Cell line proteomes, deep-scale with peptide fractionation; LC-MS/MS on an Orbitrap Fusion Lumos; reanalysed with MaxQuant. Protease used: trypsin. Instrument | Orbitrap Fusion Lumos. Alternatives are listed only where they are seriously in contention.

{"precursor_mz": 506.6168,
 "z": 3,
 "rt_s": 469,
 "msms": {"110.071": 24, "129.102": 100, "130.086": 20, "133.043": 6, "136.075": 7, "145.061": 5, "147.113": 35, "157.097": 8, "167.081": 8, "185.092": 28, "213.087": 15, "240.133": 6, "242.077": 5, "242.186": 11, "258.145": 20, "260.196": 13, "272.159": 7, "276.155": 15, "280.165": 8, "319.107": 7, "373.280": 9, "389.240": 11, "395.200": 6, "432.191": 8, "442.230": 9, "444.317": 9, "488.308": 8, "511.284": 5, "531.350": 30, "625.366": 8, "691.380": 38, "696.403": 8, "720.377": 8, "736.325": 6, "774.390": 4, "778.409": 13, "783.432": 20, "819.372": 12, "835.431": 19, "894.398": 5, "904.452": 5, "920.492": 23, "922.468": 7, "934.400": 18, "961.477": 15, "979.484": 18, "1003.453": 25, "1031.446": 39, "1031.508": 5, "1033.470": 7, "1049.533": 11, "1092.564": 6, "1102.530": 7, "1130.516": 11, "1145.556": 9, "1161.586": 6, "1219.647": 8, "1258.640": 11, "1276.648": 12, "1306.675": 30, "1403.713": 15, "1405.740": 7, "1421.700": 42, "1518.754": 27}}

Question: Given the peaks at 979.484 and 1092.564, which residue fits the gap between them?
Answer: The separation is 113.080, consistent with leucine or isoleucine (L/I) at residue mass 113.084.

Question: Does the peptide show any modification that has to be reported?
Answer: The answer is yes: carbamidomethylation on C10.

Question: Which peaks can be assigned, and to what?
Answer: {"129.10": "y1-H2O", "691.38": "y6", "147.11": "y1", "531.35": "y5", "130.09": "y1-NH3", "258.15": "int SLG", "835.43": "y8", "979.48": "y10", "961.48": "y10-H2O", "260.20": "y2", "778.41": "y7", "1276.65": "y13", "242.19": "b2", "1258.64": "b13", "442.23": "int PSLGS", "373.28": "y3", "444.32": "y4", "1145.56": "b12", "432.19": "int C(+57.02)SAL", "922.47": "y9", "272.16": "int SAL", "319.11": "int C(+57.02)SA", "133.04": "C(cam) immonium", "240.13": "int SLG-H2O", "1092.56": "y11", "1161.59": "y12-H2O", "904.45": "y9-H2O"}

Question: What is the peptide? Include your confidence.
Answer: IKPSLGSGSC(+57.02)SALIK
Estimated confidence: near certain, 99%
Alternatives: none